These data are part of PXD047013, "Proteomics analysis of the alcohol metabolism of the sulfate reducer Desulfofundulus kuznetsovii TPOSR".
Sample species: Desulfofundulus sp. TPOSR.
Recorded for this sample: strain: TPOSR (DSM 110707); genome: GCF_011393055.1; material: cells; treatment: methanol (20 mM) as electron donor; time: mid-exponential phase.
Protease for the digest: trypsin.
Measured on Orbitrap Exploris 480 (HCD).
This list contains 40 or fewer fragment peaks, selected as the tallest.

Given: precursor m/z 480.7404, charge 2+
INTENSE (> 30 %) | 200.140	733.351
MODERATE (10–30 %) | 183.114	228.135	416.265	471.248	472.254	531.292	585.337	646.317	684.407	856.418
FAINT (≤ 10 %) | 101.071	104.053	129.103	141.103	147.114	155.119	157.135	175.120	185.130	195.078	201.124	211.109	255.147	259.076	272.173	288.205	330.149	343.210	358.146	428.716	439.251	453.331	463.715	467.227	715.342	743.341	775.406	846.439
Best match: NLSDDQIR
Confidence in the match: probable, 90%
Modified residues: none
Molecular formula: C38H65N13O16
Calculated mass: 959.4672 Da
Precursor error: -1.0 ppm
Cleavages seen: 7 of 7
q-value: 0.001
Order not fixed by the main ion series: none
Peak labels: 733.351 y6; 200.140 a2; 646.317 y5; 531.292 y4; 228.135 b2; 183.114 int LS-H2O; 416.265 y3; 175.120 y1; 846.439 y7; 715.342 y6-H2O; 201.124 int LS; 211.109 b2-NH3; 101.071 imm. Q; 288.205 y2